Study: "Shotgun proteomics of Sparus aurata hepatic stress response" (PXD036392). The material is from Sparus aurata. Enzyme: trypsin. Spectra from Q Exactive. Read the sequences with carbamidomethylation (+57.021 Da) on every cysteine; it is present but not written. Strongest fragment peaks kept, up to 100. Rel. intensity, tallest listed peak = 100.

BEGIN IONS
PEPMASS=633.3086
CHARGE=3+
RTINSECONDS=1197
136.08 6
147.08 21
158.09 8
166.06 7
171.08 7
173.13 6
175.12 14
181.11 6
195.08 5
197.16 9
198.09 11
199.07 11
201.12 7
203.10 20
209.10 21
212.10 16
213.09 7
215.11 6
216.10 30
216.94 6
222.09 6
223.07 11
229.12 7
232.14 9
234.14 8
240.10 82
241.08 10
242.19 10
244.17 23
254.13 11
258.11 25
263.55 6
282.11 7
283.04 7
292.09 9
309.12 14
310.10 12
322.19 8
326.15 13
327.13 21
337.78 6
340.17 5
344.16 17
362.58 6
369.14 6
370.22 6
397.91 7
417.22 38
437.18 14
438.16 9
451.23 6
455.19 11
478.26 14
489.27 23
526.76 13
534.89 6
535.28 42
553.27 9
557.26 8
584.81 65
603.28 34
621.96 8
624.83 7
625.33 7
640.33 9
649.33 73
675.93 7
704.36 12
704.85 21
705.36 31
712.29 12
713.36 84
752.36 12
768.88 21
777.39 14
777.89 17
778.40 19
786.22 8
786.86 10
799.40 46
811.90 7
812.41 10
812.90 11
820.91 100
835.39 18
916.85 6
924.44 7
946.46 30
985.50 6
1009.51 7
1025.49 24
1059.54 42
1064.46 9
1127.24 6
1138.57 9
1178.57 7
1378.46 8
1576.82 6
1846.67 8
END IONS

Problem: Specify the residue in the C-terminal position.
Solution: Arginine, written R.

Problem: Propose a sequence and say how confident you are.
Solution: {"EQSQQEVNRPVGEGGAGR": 0.99}

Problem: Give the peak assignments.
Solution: y1-17 (158.09), y1 (175.12), QS-18 internal (198.09), EV-28 internal (201.12), y2-17 (215.11), QS internal (216.10), EV internal (229.12), y2 (232.14), b2-18 (240.10), b2-17 (241.08), b2 (258.11), QSQ-18 internal (326.15), b3-18 (327.13), QSQ internal (344.16), VNR internal (370.22), y5 (417.22), b4-18 (455.19), y10^2 (478.26), y11-17^2 (526.76), y11^2 (535.28), y12^2 (584.81), y7 (603.28), y13-18^2 (640.33), y13^2 (649.33), y14-18^2 (704.36), y14-17^2 (704.85), y14-17^2 13C (705.36), b6-18 (712.29), y14^2 (713.36), y15-17^2 (768.88), y15^2 (777.39), y15^2 13C (777.89), y15^2 13C2 (778.40), y9 (799.40), y16-18^2 (811.90), y16-18^2 13C (812.41), y16^2 (820.91)

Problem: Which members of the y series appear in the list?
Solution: y1, y2, y5, y7, y9, y10, y11, y12, y13, y14, y15 and y16.

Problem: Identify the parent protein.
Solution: Elastin microfibril interfacer 1b (emilin1a, A0A671VRH8), residues 188 to 205.